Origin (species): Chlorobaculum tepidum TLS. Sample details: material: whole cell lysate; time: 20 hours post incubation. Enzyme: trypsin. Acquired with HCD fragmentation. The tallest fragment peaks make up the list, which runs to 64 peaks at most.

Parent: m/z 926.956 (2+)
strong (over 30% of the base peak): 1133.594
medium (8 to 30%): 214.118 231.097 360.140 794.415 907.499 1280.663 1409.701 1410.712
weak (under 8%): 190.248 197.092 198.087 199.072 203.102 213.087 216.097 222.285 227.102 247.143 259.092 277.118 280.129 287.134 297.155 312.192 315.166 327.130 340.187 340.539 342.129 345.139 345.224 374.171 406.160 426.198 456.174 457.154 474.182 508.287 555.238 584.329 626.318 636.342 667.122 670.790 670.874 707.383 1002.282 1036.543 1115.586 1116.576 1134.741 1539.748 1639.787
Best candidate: VNTEEFPEISAQYGIR (confidence 99%)
Modifications: none
Calculated monoisotopic mass: 1851.9003 Da
Stretches of unproven order: V1-N2, G14-R16
Fragment ions:
- 345.224: y3
- 508.287: y4
- 636.342: y5
- 707.383: y6
- 794.415: y7
- 907.499: y8
- 1036.543: y9
- 1133.594: y10
- 1280.663: y11
- 1409.701: y12
- 1639.787: y14
- 214.118: b2
- 315.166: b3
- 1115.586: y10-H2O
- 1116.576: y10-NH3
- 197.092: b2-NH3
- 297.155: b3-H2O
- 426.198: b4-H2O
- 555.238: b5-H2O
- 198.087: NT-H2O internal
- 203.102: TE-CO internal
- 213.087: TE-H2O internal
- 216.097: NT internal
- 227.102: PE internal
- 231.097: TE internal
- 259.092: EE internal
- 277.118: EF internal
- 287.134: SAQ internal
- 327.130: NTE-H2O internal
- 340.187: PEI internal
- 342.129: TEE-H2O internal
- 345.139: NTE internal
- 360.140: TEE internal
- 374.171: EFP internal
- 406.160: EEF internal
- 474.182: NTEE internal
- 626.318: PEISAQ internal
- 1410.712: y12 isotope